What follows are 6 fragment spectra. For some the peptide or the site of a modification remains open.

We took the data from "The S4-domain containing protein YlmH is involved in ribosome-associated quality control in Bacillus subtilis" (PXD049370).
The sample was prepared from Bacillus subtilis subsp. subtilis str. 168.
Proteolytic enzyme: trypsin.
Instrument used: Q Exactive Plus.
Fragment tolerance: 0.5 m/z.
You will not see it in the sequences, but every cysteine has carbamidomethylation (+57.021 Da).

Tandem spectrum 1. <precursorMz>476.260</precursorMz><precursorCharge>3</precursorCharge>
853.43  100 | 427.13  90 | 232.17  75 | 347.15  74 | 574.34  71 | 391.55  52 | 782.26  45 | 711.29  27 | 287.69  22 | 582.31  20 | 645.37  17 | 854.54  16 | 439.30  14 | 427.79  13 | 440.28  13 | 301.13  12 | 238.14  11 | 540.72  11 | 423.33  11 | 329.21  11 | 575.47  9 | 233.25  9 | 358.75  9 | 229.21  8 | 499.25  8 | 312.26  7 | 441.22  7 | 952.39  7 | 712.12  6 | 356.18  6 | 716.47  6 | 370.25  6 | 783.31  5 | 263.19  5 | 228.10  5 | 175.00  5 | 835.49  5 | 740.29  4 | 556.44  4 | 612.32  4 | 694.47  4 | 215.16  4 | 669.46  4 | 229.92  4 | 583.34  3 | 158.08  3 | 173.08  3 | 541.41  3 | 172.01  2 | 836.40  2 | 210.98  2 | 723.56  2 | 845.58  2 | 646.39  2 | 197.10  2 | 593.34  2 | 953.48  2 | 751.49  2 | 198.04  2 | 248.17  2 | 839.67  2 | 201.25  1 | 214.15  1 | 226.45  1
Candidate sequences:
1) LQQVIEAAVQN(deam)GR 0.99
Modified residues: deamidation on N11; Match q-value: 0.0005; From protein: Ribonuclease J1 (rnjA, Q45493)
Assignments:
853.43  100 [b8] | 427.13  90 [b8^2] | 232.17  75 [y2] | 347.15  74 [y3] | 574.34  71 [y5] | 391.55  52 [b7^2] | 782.26  45 [b7] | 711.29  27 [b6] | 287.69  22 [y5^2] | 582.31  20 [b5] | 645.37  17 [y6] | 854.54  16 [b8 isotope] | 439.30  14 [?] | 427.79  13 [?] | 440.28  13 [?] | 301.13  12 [?] | 238.14  11 [y4^2] | 540.72  11 [b10^2] | 423.33  11 [y8^2] | 329.21  11 [y3-H2O] | 575.47  9 [y5 isotope] | 233.25  9 [?] | 358.75  9 [y7^2] | 229.21  8 [?] | 499.25  8 [?] | 312.26  7 [?] | 441.22  7 [?] | 952.39  7 [b9] | 712.12  6 [b6 isotope] | 356.18  6 [b6^2] | 716.47  6 [y7] | 370.25  6 [b3] | 783.31  5 [b7 isotope] | 263.19  5 [?] | 228.10  5 [?] | 175.00  5 [y1] | 835.49  5 [b8-H2O] | 740.29  4 [?] | 556.44  4 [?] | 612.32  4 [?] | 694.47  4 [?] | 215.16  4 [y2-NH3] | 669.46  4 [?] | 229.92  4 [?] | 583.34  3 [b5 isotope] | 158.08  3 [y1-NH3] | 173.08  3 [?] | 541.41  3 [?] | 172.01  2 [?] | 836.40  2 [b8-H2O isotope] | 210.98  2 [?] | 723.56  2 [?] | 845.58  2 [y8] | 646.39  2 [y6 isotope] | 197.10  2 [?] | 593.34  2 [?] | 953.48  2 [b9 isotope] | 751.49  2 [?] | 198.04  2 [?] | 248.17  2 [?] | 839.67  2 [?] | 201.25  1 [?] | 214.15  1 [?] | 226.45  1 [?]

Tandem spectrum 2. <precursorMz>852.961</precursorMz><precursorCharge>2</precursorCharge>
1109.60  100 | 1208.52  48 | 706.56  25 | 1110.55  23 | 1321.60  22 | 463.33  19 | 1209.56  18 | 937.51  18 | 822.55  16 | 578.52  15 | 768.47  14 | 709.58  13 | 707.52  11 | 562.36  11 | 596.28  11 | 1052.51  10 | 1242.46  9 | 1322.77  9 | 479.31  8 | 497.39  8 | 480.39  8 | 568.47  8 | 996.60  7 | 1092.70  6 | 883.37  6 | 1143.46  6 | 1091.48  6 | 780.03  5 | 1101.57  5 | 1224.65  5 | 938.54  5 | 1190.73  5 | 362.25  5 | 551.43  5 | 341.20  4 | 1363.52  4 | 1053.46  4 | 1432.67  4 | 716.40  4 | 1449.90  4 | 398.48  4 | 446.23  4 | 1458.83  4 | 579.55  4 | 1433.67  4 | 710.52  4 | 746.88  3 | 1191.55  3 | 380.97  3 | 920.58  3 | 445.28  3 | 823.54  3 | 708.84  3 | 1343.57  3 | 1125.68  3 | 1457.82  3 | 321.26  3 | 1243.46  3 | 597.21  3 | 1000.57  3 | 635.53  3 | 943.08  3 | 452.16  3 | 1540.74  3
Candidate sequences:
1) (fo)-KVQLVGDDLFVTNTK 0.90
Modified residues: formylation on the N-terminus; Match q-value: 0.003; From protein: Enolase (eno, P37869)
Assignments:
1109.60  100 [y10] | 1208.52  48 [y11] | 706.56  25 [?] | 1110.55  23 [y10 isotope] | 1321.60  22 [y12] | 463.33  19 [y4] | 1209.56  18 [y11 isotope] | 937.51  18 [y8] | 822.55  16 [y7] | 578.52  15 [b5-H2O] | 768.47  14 [b7] | 709.58  13 [y6] | 707.52  11 [?] | 562.36  11 [y5] | 596.28  11 [b5] | 1052.51  10 [y9] | 1242.46  9 [?] | 1322.77  9 [y12 isotope] | 479.31  8 [b4-H2O] | 497.39  8 [b4] | 480.39  8 [?] | 568.47  8 [a5] | 996.60  7 [b9] | 1092.70  6 [?] | 883.37  6 [b8] | 1143.46  6 [?] | 1091.48  6 [y10-H2O] | 780.03  5 [?] | 1101.57  5 [?] | 1224.65  5 [b11-H2O] | 938.54  5 [y8 isotope] | 1190.73  5 [y11-H2O] | 362.25  5 [y3] | 551.43  5 [?] | 341.20  4 [?] | 1363.52  4 [?] | 1053.46  4 [y9 isotope] | 1432.67  4 [?] | 716.40  4 [?] | 1449.90  4 [y13] | 398.48  4 [?] | 446.23  4 [y4-NH3] | 1458.83  4 [?] | 579.55  4 [b5-H2O isotope] | 1433.67  4 [?] | 710.52  4 [y6 isotope] | 746.88  3 [?] | 1191.55  3 [?] | 380.97  3 [?] | 920.58  3 [y8-NH3] | 445.28  3 [y4-H2O] | 823.54  3 [y7 isotope] | 708.84  3 [?] | 1343.57  3 [?] | 1125.68  3 [b10-H2O] | 1457.82  3 [b13] | 321.26  3 [?] | 1243.46  3 [?] | 597.21  3 [b5 isotope] | 1000.57  3 [?] | 635.53  3 [b6-H2O] | 943.08  3 [?] | 452.16  3 [?] | 1540.74  3 [b14-H2O]

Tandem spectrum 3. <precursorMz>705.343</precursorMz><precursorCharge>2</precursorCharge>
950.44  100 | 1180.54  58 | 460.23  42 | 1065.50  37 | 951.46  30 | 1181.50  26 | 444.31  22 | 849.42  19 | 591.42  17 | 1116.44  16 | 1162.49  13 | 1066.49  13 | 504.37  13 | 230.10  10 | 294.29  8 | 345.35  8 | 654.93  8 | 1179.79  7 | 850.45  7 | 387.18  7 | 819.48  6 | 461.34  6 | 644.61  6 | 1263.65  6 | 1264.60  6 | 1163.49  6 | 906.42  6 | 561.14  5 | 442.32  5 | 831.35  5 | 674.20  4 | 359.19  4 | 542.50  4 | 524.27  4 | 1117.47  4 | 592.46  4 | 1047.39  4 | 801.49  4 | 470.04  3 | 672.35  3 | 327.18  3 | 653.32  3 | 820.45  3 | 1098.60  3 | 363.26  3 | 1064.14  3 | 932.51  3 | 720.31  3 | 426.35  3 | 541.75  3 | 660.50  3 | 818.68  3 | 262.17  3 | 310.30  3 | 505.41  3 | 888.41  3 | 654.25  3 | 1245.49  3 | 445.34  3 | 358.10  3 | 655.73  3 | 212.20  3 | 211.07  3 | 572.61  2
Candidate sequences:
1) TKDN(deam)TEESPIFK 0.99
Modified residues: deamidation on N4; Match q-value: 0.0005; From protein: Replication initiation factor RepA (repA, Q84BM6)
Assignments:
950.44  100 [y8] | 1180.54  58 [y10] | 460.23  42 [b4] | 1065.50  37 [y9] | 951.46  30 [y8 isotope] | 1181.50  26 [y10 isotope] | 444.31  22 [?] | 849.42  19 [y7] | 591.42  17 [y5] | 1116.44  16 [b10] | 1162.49  13 [y10-H2O] | 1066.49  13 [y9 isotope] | 504.37  13 [y4] | 230.10  10 [b2] | 294.29  8 [y2] | 345.35  8 [b3] | 654.93  8 [y11^2] | 1179.79  7 [?] | 850.45  7 [y7 isotope] | 387.18  7 [?] | 819.48  6 [b7] | 461.34  6 [b4 isotope] | 644.61  6 [?] | 1263.65  6 [b11] | 1264.60  6 [b11 isotope] | 1163.49  6 [?] | 906.42  6 [b8] | 561.14  5 [b5] | 442.32  5 [b4-H2O] | 831.35  5 [?] | 674.20  4 [?] | 359.19  4 [?] | 542.50  4 [?] | 524.27  4 [?] | 1117.47  4 [b10 isotope] | 592.46  4 [y5 isotope] | 1047.39  4 [?] | 801.49  4 [b7-H2O] | 470.04  3 [?] | 672.35  3 [b6-H2O] | 327.18  3 [b3-H2O] | 653.32  3 [?] | 820.45  3 [b7 isotope] | 1098.60  3 [b10-H2O] | 363.26  3 [?] | 1064.14  3 [?] | 932.51  3 [y8-H2O] | 720.31  3 [y6] | 426.35  3 [?] | 541.75  3 [?] | 660.50  3 [?] | 818.68  3 [?] | 262.17  3 [?] | 310.30  3 [?] | 505.41  3 [y4 isotope] | 888.41  3 [b8-H2O] | 654.25  3 [?] | 1245.49  3 [b11-H2O] | 445.34  3 [?] | 358.10  3 [?] | 655.73  3 [?] | 212.20  3 [b2-H2O] | 211.07  3 [?] | 572.61  2 [?]

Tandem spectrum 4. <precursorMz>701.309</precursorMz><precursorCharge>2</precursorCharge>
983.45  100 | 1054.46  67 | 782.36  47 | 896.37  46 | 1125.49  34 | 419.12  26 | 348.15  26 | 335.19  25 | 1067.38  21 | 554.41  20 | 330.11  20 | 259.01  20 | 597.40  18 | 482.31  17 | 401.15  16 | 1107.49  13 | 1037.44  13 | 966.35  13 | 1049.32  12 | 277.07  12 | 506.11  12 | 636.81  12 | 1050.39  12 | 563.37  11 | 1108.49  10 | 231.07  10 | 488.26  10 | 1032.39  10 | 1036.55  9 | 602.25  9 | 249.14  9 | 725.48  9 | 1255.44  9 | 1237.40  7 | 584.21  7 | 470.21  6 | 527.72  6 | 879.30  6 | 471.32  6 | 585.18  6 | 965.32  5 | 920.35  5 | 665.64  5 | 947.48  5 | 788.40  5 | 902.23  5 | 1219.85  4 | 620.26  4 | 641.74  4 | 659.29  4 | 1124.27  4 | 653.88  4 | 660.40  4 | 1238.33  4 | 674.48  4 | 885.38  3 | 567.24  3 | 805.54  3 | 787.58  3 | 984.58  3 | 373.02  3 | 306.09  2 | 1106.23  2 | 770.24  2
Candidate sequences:
1) (ac)-SFAASNGQDFGMK 0.80
Assignments:
983.45  100 [y9] | 1054.46  67 [y10] | 782.36  47 [y7] | 896.37  46 [y8] | 1125.49  34 [y11] | 419.12  26 [b4] | 348.15  26 [b3] | 335.19  25 [y3] | 1067.38  21 [b10] | 554.41  20 [y11-H2O^2] | 330.11  20 [b3-H2O] | 259.01  20 [b2-H2O] | 597.40  18 [y5] | 482.31  17 [y4] | 401.15  16 [b4-H2O] | 1107.49  13 [y11-H2O or b11-NH3] | 1037.44  13 [y10-NH3] | 966.35  13 [y9-NH3] | 1049.32  12 [?] | 277.07  12 [b2] | 506.11  12 [b5] | 636.81  12 [y12^2] | 1050.39  12 [?] | 563.37  11 [y11^2] | 1108.49  10 [?] | 231.07  10 [?] | 488.26  10 [b5-H2O] | 1032.39  10 [?] | 1036.55  9 [?] | 602.25  9 [b6-H2O] | 249.14  9 [a2] | 725.48  9 [y6] | 1255.44  9 [b12] | 1237.40  7 [b12-H2O] | 584.21  7 [?] | 470.21  6 [?] | 527.72  6 [y10^2] | 879.30  6 [y8-NH3] | 471.32  6 [?] | 585.18  6 [?] | 965.32  5 [y9-H2O] | 920.35  5 [b9] | 665.64  5 [?] | 947.48  5 [?] | 788.40  5 [b8-NH3] | 902.23  5 [?] | 1219.85  4 [?] | 620.26  4 [b6] | 641.74  4 [?] | 659.29  4 [b7-H2O] | 1124.27  4 [?] | 653.88  4 [?] | 660.40  4 [?] | 1238.33  4 [b12-H2O isotope] | 674.48  4 [?] | 885.38  3 [?] | 567.24  3 [?] | 805.54  3 [?] | 787.58  3 [?] | 984.58  3 [y9 isotope] | 373.02  3 [?] | 306.09  2 [?] | 1106.23  2 [?] | 770.24  2 [?]

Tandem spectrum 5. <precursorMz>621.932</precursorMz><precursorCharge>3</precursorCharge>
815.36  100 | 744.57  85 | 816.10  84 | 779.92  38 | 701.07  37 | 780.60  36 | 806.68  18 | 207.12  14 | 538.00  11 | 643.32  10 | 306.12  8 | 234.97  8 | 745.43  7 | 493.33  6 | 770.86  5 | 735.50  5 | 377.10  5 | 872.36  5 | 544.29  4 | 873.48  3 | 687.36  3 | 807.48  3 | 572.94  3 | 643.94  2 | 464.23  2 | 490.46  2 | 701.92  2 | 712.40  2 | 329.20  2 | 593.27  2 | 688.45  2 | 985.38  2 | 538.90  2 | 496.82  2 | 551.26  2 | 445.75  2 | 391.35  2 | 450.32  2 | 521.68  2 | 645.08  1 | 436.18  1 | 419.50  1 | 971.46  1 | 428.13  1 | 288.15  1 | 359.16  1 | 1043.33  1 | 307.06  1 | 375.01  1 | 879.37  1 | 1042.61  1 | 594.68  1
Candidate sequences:
1) SFAASN(deam)GQDFGM(ox)KDTDR 0.85
2) SFAASNGQ(deam)DFGM(ox)KDTDR 0.05
Modified residues: deamidation on N6 and oxidation on M12; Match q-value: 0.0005; From protein: DNA topoisomerase 4 subunit A (parC, Q45066)
Assignments (top candidate):
815.36  100 [y15^2] | 744.57  85 [y13^2] | 816.10  84 [?] | 779.92  38 [y14^2] | 701.07  37 [y12^2] | 780.60  36 [?] | 806.68  18 [y15-H2O^2 or y15-NH3^2] | 207.12  14 [a2] | 538.00  11 [y15-H2O^3] | 643.32  10 [y11^2] | 306.12  8 [b3] | 234.97  8 [b2] | 745.43  7 [?] | 493.33  6 [y8^2] | 770.86  5 [y14-H2O^2] | 735.50  5 [y13-H2O^2] | 377.10  5 [b4] | 872.36  5 [?] | 544.29  4 [?] | 873.48  3 [?] | 687.36  3 [?] | 807.48  3 [?] | 572.94  3 [?] | 643.94  2 [?] | 464.23  2 [b5] | 490.46  2 [?] | 701.92  2 [?] | 712.40  2 [?] | 329.20  2 [y8^3] | 593.27  2 [?] | 688.45  2 [?] | 985.38  2 [?] | 538.90  2 [?] | 496.82  2 [?] | 551.26  2 [?] | 445.75  2 [?] | 391.35  2 [?] | 450.32  2 [?] | 521.68  2 [?] | 645.08  1 [?] | 436.18  1 [?] | 419.50  1 [?] | 971.46  1 [?] | 428.13  1 [?] | 288.15  1 [?] | 359.16  1 [?] | 1043.33  1 [?] | 307.06  1 [?] | 375.01  1 [?] | 879.37  1 [?] | 1042.61  1 [?] | 594.68  1 [?]

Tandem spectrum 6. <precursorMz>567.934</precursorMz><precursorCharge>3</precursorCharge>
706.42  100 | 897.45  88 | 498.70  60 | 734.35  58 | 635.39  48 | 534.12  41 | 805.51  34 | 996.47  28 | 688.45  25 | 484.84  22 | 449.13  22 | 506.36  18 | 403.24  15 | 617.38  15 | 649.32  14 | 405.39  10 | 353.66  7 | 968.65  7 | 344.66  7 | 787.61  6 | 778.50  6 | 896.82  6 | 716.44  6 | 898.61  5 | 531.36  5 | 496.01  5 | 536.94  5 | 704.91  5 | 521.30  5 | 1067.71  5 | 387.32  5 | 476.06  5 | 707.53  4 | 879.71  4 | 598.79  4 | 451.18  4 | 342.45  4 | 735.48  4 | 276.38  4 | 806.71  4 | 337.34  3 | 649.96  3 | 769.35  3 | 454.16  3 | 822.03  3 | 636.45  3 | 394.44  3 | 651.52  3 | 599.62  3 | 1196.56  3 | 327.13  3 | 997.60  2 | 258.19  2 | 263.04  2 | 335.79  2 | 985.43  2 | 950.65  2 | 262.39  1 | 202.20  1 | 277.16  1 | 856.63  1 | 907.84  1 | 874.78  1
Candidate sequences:
1) (fo)-GKEEVYYVAETEEK 0.75
Assignments:
706.42  100 [y6] | 897.45  88 [b7] | 498.70  60 [b8^2] | 734.35  58 [b6] | 635.39  48 [y5] | 534.12  41 [b9^2] | 805.51  34 [y7] | 996.47  28 [b8] | 688.45  25 [y6-H2O] | 484.84  22 [y8^2] | 449.13  22 [b7^2] | 506.36  18 [y4] | 403.24  15 [y7^2] | 617.38  15 [y5-H2O] | 649.32  14 [b11^2] | 405.39  10 [y3] | 353.66  7 [?] | 968.65  7 [?] | 344.66  7 [?] | 787.61  6 [?] | 778.50  6 [b13^2] | 896.82  6 [?] | 716.44  6 [b6-H2O] | 898.61  5 [b7 isotope] | 531.36  5 [?] | 496.01  5 [?] | 536.94  5 [?] | 704.91  5 [b12-H2O^2] | 521.30  5 [?] | 1067.71  5 [b9] | 387.32  5 [y3-H2O] | 476.06  5 [?] | 707.53  4 [y6 isotope] | 879.71  4 [?] | 598.79  4 [b10^2] | 451.18  4 [?] | 342.45  4 [?] | 735.48  4 [b6 isotope] | 276.38  4 [y2] | 806.71  4 [?] | 337.34  3 [?] | 649.96  3 [?] | 769.35  3 [?] | 454.16  3 [?] | 822.03  3 [?] | 636.45  3 [y5 isotope] | 394.44  3 [?] | 651.52  3 [?] | 599.62  3 [?] | 1196.56  3 [b10] | 327.13  3 [?] | 997.60  2 [b8 isotope] | 258.19  2 [y2-H2O] | 263.04  2 [?] | 335.79  2 [?] | 985.43  2 [?] | 950.65  2 [?] | 262.39  1 [?] | 202.20  1 [?] | 277.16  1 [?] | 856.63  1 [?] | 907.84  1 [?] | 874.78  1 [?]